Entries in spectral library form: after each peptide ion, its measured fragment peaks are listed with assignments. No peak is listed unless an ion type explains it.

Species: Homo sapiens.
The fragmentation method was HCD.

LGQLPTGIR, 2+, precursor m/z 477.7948
143.119	1	a2
171.114	6	b2
175.120	7	y1
186.089	4	internal-GQ
214.156	3	internal-QL-28
242.151	3	internal-QL
271.178	4	a3
272.168	7	y5^2
299.174	59	b3
345.227	2	y3
383.735	8	y7-18^2
392.740	4	y7^2
412.259	13	b4
446.276	3	y4
468.788	1	precursor-18^2
469.283	4	precursor-17^2
526.305	1	y5-17
543.329	100	y5
656.414	26	y6
767.447	2	y7-17
784.467	6	y7
824.466	2	y8-17
841.496	12	y8
Confidence: secure, 99%

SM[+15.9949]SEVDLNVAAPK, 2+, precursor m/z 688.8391
129.102	43	y1-18
130.086	9	y1-17
147.113	26	y1
171.077	31	b2-64
217.063	7	b2-18
226.155	15	y2-18
235.075	79	b2
242.151	6	internal-VAA
244.166	100	y2
258.109	13	b3-64
285.157	9	internal-NVA
298.140	5	internal-SEV-18
304.096	23	b3-18
315.203	43	y3
316.151	8	internal-SEV
322.106	28	b3
343.161	13	internal-DLN
356.194	7	internal-NVAA
386.240	33	y4
387.152	11	b4-64
414.235	6	y8^2
433.139	15	b4-18
442.228	22	internal-VDLN
451.149	9	b4
485.307	13	y5
599.351	17	y6
712.436	19	y7
827.463	42	y8
926.530	31	y9
1055.577	10	y10
1062.483	7	b10
1133.515	8	b11
1142.605	39	y11
Confidence: secure, 99%

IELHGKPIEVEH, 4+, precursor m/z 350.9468
110.072	92	Imm-H
156.078	100	y1
183.151	22	internal-PI-28
186.125	15	internal-GK
195.089	13	internal-HG
201.125	3	internal-EV-28
211.146	7	internal-PI
215.141	58	a2
225.125	3	b2-18
229.121	2	internal-EV
243.136	11	b2
251.152	7	internal-LH
267.111	28	y2-18
283.181	2	internal-GKP
285.121	21	y2
323.185	17	internal-HGK
340.189	8	internal-PIE
349.188	86	y9^3
353.184	3	y6-18^2
362.188	53	y6^2
379.224	3	b7-18^2
380.193	11	internal-ELH
384.190	19	y3
386.883	24	y10^3
429.899	11	y11^3
430.234	14	y11^3 isotope
445.744	2	y8-18^2
454.749	18	y8^2
493.280	3	b4
495.223	25	y4-18
513.235	38	y4
523.279	46	y9^2
568.301	6	internal-PIEVE
626.318	10	y5
705.360	3	y6-18
723.374	36	y6
890.479	6	y8-18
Confidence: secure, 99%